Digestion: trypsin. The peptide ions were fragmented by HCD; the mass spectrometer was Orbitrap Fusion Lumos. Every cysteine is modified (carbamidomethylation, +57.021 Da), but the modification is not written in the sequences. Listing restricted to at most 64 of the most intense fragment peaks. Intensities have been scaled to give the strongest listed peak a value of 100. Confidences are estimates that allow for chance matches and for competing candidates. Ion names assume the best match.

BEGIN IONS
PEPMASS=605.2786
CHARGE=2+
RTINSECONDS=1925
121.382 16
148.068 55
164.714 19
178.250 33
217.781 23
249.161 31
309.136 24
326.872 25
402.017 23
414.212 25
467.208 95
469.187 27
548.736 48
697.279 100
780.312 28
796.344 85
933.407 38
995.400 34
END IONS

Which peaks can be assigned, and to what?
{"y5": 697.279, "y6 +V": 796.344, "y7 +H": 933.407, "y7++": 467.208, "y8++ +Y": 548.736, "b3 +IYH": 414.212, "a2": 249.161}

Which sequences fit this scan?
IYHVTCCTR
P(correct): 0.99

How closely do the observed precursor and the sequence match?
The error is -0.3 ppm relative to the theoretical m/z of 605.2788.

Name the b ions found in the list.
b3.

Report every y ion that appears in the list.
y5, y6, y7 and y8.